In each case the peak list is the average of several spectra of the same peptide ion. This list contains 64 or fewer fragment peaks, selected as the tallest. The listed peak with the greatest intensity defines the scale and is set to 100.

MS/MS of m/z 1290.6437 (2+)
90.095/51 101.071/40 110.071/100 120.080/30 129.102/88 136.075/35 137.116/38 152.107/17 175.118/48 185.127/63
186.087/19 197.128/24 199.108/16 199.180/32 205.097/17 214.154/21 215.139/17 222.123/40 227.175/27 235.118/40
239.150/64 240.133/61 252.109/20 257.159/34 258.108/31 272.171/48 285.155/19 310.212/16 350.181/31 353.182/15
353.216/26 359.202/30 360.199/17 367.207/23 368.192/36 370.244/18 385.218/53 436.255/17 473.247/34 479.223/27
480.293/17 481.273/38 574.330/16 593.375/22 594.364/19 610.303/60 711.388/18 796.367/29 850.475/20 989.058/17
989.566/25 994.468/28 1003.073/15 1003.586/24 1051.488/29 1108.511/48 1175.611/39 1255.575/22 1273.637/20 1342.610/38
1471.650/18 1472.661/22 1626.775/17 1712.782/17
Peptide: QKQLLQELQESFGGPTGEHNSPR
Confidence: 0.99
Runners-up: none found
Chemical formula: C110H174N34O38
Theoretical neutral mass: 2579.2728 Da
Bond coverage: 15 of 22
Protein's organism: Escherichia coli
Peak assignments: 110.071 immonium H; 239.150 b_2-H2O; 240.133 b_2-NH3; 610.303 y_5; 385.218 b_3; 1108.511 y_11; 272.171 y_2; 175.118 y_1; 101.071 a_1; 481.273 b_4-NH3; 1342.610 y_13; 368.192 b_3-NH3; 473.247 y_4; 257.159 b_2; 199.180 LL-CO internal; 258.108 QE internal; 120.080 immonium F; 359.202 y_3; 1051.488 y_10; 796.367 y_7; 994.468 y_9; 227.175 LL internal; 367.207 b_3-H2O; 1255.575 y_12; 1472.661 y_14 isotope; 593.375 b_5-H2O; 252.109 HN internal; 850.475 b_7-H2O; 594.364 b_5-NH3; 1471.650 y_14; 370.244 KQL internal; 1712.782 y_16; 205.097 FG internal; 480.293 b_4-H2O; 199.108 PT internal

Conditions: Organism: Escherichia coli. Fragmented using HCD.